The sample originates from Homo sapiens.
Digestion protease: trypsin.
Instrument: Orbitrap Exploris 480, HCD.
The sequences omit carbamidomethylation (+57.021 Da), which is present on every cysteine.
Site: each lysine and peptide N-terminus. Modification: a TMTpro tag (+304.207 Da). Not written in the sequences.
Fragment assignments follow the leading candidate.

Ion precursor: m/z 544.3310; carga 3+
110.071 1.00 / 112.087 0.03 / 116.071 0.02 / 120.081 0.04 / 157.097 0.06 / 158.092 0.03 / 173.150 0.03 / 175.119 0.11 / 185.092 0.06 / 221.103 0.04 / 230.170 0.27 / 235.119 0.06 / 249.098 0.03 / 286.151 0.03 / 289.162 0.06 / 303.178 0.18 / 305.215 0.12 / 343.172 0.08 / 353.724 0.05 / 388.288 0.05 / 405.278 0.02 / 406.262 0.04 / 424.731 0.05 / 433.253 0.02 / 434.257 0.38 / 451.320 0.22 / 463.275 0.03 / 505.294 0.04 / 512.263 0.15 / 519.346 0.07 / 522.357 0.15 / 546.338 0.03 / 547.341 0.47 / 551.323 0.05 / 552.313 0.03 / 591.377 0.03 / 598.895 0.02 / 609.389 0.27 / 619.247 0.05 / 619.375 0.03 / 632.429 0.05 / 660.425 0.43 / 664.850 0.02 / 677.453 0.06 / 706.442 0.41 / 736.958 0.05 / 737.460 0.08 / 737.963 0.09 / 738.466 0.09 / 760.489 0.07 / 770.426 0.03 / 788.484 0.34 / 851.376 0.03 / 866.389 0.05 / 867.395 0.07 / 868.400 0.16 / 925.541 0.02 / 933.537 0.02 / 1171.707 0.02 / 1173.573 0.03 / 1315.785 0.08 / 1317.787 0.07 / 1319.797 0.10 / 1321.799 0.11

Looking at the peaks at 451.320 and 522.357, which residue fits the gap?
A difference of 71.037 is observed; it matches alanine (A), residue mass 71.037.

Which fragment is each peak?
  110.071 H immonium
  547.341 b2
  660.425 b3
  706.442 y4
  434.257 b1
  788.484 b4
  609.389 y3
  451.320 y1
  522.357 y2
  305.215 tag ion
  760.489 a4
  519.346 a2
  157.097 int PS-CO
  235.119 int HP
  185.092 int PS
  632.429 a3
  353.724 y4²⁺
  406.262 a1
  591.377 y3-H2O
  463.275 b5²⁺
  925.541 b5

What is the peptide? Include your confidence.
EIIQHPSAK - 0.99

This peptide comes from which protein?
R-spondin-3 (RSPO3, Q9BXY4), residues 178 to 186.

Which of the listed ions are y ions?
y1, y2, y3 and y4.

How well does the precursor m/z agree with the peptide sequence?
The computed m/z is 544.3306; the error is therefore +0.8 ppm.

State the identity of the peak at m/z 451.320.
The ion observed at m/z 451.320 is y1. It represents the last residue (K), charge 1+.